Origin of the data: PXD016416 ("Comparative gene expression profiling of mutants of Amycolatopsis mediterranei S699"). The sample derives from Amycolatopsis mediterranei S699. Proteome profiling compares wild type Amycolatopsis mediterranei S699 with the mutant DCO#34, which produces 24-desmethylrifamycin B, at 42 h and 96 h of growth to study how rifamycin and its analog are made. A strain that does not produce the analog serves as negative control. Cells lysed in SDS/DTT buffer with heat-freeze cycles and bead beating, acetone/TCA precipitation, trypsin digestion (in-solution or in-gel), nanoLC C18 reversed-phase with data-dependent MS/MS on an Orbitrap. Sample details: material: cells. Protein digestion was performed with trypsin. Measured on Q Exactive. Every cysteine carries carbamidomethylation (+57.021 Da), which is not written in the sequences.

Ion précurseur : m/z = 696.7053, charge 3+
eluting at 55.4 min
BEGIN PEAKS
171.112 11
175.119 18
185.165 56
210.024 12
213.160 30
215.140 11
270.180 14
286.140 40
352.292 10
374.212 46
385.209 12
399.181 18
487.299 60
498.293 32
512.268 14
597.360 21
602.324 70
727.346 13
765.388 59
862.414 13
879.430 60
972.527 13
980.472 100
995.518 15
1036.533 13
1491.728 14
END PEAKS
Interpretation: VLGEVVPTAEITNYDLGAAR
Estimated confidence: near certain, 99%
PTMs: none
Molecular formula: C92H150N24O31
Monoisotopic mass: 2087.0899 Da
Precursor error: +2.0 ppm
Explained intensity: 86%
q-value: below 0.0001
Protein: 3-isopropylmalate dehydrogenase (leuB, A0A9R0U733)
Observed mass: 2087.094 Da
Peaks accounted for:
y1 +R	175.119
y4 +GAA	374.212
y5 +L	487.299
y6 +D	602.324
y7 +Y	765.388
y8 +N	879.430
y9 +T	980.472
y14	1491.728
b2 +VL	213.160
b3 +G	270.180
b5 +EV	498.293
b6 +V	597.360
a2	185.165
int(LG)	171.112
int(IT)	215.140
int(GEV)	286.140
int(GEVV)	385.209
int(PTAEI)	512.268